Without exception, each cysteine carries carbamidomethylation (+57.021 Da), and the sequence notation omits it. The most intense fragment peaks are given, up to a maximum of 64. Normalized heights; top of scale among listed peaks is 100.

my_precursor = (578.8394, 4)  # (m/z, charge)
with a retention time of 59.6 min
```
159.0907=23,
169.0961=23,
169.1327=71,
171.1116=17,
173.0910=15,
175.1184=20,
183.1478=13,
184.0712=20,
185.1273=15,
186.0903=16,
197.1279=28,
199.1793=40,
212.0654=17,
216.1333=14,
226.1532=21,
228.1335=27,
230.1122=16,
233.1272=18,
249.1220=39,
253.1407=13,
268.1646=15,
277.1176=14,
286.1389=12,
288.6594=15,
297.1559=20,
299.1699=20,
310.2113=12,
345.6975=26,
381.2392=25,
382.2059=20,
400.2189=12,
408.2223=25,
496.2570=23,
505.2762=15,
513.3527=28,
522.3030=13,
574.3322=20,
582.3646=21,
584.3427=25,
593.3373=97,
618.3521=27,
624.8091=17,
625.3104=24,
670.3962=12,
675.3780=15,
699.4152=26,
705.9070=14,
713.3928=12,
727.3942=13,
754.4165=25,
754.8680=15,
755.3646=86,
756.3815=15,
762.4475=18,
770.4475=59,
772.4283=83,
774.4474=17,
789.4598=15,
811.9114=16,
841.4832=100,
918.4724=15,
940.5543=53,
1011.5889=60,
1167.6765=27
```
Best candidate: APKPAQPVLATAGVAVAAADRPLK
Confidence in the match: 0.99
Other possibilities: nothing close
Molecular formula: C104H178N30O29; Share of listed intensity explained: 57%; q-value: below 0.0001; Species: Nitrospira moscoviensis; Precursor neutral mass: 2311.328 Da; Order taken from the database: A1-P2, K3-Q6, A10-A12, G13-V14, A19-D20, R21-K24
Fragment assignments:
- b2+, 169.0961
- int(PV-CO), 169.1327
- int(VA), 171.1116
- int(AT), 173.0910
- int(LA), 185.1273
- int(PV), 197.1279
- int(PK), 226.1532
- int(AGV), 228.1335
- int(TAG), 230.1122
- b6-NH3++, 288.6594
- int(PAQ), 297.1559
- int(AGVA), 299.1699
- int(PVL), 310.2113
- b7++, 345.6975
- y4+, 513.3527
- int(PKPAQ), 522.3030
- p-H2O++++, 574.3322
- y12++, 584.3427
- b6+, 593.3373
- y6+, 699.4152
- y15++, 705.9070
- y16++, 762.4475
- y7+, 770.4475
- b8-NH3+, 772.4283
- b8+, 789.4598
- y8+, 841.4832
- y9+, 940.5543
- y10+, 1011.5889
- y12+, 1167.6765

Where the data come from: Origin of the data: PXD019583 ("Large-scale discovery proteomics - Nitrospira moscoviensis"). Sample species: Nitrospira moscoviensis. Peptides were generated by digestion with trypsin. Recorded on Q Exactive.